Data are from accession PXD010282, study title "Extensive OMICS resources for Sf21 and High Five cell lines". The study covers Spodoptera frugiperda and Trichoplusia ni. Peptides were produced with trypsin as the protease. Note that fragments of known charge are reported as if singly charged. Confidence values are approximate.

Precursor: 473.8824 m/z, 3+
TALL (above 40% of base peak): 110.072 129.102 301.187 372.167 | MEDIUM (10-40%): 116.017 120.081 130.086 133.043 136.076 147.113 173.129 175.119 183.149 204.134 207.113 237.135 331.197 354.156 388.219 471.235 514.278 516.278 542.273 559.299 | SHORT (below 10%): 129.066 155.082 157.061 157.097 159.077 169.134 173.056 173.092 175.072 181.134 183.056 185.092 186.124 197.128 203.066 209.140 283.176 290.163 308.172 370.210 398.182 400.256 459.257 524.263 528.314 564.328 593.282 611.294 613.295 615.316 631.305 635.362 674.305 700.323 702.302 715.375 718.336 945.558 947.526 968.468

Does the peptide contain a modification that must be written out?
Yes. What should be reported: carbamidomethylation on C6.

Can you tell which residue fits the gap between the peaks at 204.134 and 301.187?
Spacing 97.053 -> proline (P), residue mass 97.053.

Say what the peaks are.
147.113: y1 | 204.134: y2 | 301.187: y3 | 388.219: y4 | 459.257: y5 | 516.278: y6 | 631.305: y7 | 718.336: y8 | 372.167: b3 | 471.235: b4 | 542.273: b5 | 702.302: b6 | 129.102: y1-18 | 130.086: y1-17 | 186.124: y2-18 | 283.176: y3-18 | 370.210: y4-18 | 613.295: y7-18 | 700.323: y8-18 | 354.156: b3-18 | 524.263: b5-18 | 207.113: a2 | 514.278: a5 | 674.305: a6 | 129.066: internal GA | 155.082: internal PG | 157.097: internal SP-28 | 159.077: internal AS | 173.056: internal DG | 175.072: internal SD-28 | 185.092: internal SP | 203.066: internal SD | 209.140: internal HV-28 | 237.135: internal HV | 308.172: internal HVA | 110.072: imm(H) | 120.081: imm(F) | 133.043: imm(C(cam))

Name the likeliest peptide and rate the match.
SFHVAC(+57.02)SDGASPGK 0.99

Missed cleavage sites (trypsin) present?
No missed sites.

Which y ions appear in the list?
y1, y2, y3, y4, y5, y6, y7 and y8.

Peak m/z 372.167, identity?
The peak at m/z 372.167 belongs to b3, i.e. the first 3 residues (SFH), charge 1+.

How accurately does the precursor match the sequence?
The calculated m/z is 473.8822, so the error is +0.4 ppm.